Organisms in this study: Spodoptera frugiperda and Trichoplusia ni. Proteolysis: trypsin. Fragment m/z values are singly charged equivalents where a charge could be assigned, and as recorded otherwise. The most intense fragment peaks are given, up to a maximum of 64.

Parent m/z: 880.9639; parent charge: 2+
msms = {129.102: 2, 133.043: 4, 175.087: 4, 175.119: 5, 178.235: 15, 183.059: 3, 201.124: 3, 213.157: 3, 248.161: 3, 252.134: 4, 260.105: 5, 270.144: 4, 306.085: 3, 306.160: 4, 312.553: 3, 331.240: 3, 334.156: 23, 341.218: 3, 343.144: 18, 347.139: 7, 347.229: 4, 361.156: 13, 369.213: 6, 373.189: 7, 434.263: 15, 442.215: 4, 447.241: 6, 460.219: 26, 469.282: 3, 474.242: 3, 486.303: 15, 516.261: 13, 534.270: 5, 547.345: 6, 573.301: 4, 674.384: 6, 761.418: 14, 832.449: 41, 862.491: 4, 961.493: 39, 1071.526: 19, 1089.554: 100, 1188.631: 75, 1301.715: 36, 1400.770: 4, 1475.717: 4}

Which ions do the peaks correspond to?
175.119,y1+ +R
486.303,y4+ +PLT
674.384,y6+ +ST
761.418,y7+ +S
832.449,y8+ +A
961.493,y9+ +E
1089.554,y10+ +Q
1188.631,y11+ +V
1301.715,y12+ +L
1400.770,y13+ +V
201.124,b2+ +LS
361.156,b3+ +C[Carbamidomethyl]
460.219,b4+ +V
573.301,b5+ +L
469.282,y4-NH3+
1071.526,y10-H2O+
343.144,b3-H2O+
442.215,b4-H2O+
260.105,internal C[Carbamidomethyl]V
341.218,internal LVQ
347.139,internal SC[Carbamidomethyl]V
373.189,internal C[Carbamidomethyl]VL
133.043,immonium C(cam)

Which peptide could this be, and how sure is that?
LSC[Carbamidomethyl]VLVQEASSTPLTR (very strong)

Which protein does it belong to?
WD repeat-containing protein 74-like (LOC113507915, A0A7E5X0H2, Trichoplusia ni), residues 311 to 326.

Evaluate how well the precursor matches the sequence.
Referenced to the computed m/z of 880.9642, the error is -0.3 ppm.

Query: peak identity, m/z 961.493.
At m/z 961.493: y9+, corresponding to the last 9 residues (EASSTPLTR), charge 1+.

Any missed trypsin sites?
None were missed.